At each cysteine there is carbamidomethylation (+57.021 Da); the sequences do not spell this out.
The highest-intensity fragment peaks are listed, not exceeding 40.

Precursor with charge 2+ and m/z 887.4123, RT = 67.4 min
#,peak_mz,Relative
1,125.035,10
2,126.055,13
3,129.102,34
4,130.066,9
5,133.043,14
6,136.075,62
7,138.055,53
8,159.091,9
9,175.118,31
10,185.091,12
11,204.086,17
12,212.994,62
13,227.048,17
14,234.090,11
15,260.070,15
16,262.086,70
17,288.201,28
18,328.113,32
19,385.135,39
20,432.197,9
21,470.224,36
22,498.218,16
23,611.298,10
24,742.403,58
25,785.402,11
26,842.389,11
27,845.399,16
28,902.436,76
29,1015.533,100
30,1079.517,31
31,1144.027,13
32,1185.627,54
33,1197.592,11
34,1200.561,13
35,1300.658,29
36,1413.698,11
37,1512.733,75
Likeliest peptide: TCPDDGIICPVEEIR
Assignment confidence: 99%
Formula: C73H120N20O27S2; Calculated monoisotopic mass: 1772.8073 Da; Precursor mass error: +1.5 ppm; Bonds covered: 8 of 14; Precursor neutral mass: 1772.810 Da; Residues whose order the peaks leave open: T1-C2, P3-D4, G6-I7, P10-E13
Fragment assignments: 175.118 = y1; 288.201 = y2; 742.403 = y6; 902.436 = y7; 1015.533 = y8; 1185.627 = y10; 1300.658 = y11; 1512.733 = y13; 262.086 = b2; 234.090 = a2; 328.113 = int PDD; 385.135 = int PDDG; 498.218 = int PDDGI; 611.298 = int PDDGII; 133.043 = C(cam) immonium

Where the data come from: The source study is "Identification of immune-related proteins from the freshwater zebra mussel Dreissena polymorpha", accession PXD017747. Organism of origin: Dreissena polymorpha. Proteolytic enzyme: trypsin. Acquisition was done on Q Exactive HF.